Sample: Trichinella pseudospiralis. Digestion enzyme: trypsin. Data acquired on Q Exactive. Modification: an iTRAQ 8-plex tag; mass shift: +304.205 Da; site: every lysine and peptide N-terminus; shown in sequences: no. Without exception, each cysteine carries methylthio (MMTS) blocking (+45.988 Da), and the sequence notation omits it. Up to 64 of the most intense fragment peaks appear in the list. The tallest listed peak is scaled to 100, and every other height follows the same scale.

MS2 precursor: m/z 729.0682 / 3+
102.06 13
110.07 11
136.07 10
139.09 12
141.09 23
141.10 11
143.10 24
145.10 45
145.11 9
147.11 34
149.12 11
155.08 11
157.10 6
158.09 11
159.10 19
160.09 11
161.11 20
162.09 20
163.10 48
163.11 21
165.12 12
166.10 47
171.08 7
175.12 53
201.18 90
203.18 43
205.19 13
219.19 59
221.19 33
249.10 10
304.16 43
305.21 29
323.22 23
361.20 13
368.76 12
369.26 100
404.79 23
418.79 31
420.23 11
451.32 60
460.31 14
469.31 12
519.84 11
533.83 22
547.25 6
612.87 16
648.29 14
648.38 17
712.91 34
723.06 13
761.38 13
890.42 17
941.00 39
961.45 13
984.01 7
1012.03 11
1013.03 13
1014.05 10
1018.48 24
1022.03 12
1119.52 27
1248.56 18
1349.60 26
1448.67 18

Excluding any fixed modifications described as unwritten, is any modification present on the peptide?
Nope.

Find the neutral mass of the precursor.
A neutral mass of 2184.183 Da follows from (m/z − 1.00728) × 3.

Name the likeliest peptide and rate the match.
KVTETGAELTNEER [secure, 99%]

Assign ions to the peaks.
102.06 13 imm E
110.07 11 ?
136.07 10 ?
139.09 12 ?
141.09 23 ?
141.10 11 ?
143.10 24 ?
145.10 45 ?
145.11 9 ?
147.11 34 ?
149.12 11 ?
155.08 11 ?
157.10 6 ?
158.09 11 y1-NH3+
159.10 19 ?
160.09 11 ?
161.11 20 ?
162.09 20 ?
163.10 48 ?
163.11 21 ?
165.12 12 ?
166.10 47 ?
171.08 7 ?
175.12 53 y1+
201.18 90 ?
203.18 43 ?
205.19 13 ?
219.19 59 ?
221.19 33 ?
249.10 10 ?
304.16 43 y2+
305.21 29 whole tag
323.22 23 ?
361.20 13 ?
368.76 12 ?
369.26 100 b1++
404.79 23 ?
418.79 31 b2++
420.23 11 ?
451.32 60 ?
460.31 14 b3-H2O++
469.31 12 b3++
519.84 11 ?
533.83 22 b4++
547.25 6 y4+
612.87 16 b6++
648.29 14 y5+
648.38 17 b7++
712.91 34 b8++
723.06 13 precursor-H2O+++
761.38 13 y6+
890.42 17 y7+
941.00 39 ?
961.45 13 y8+
984.01 7 ?
1012.03 11 ?
1013.03 13 ?
1014.05 10 ?
1018.48 24 y9+
1022.03 12 ?
1119.52 27 y10+
1248.56 18 y11+
1349.60 26 y12+
1448.67 18 y13+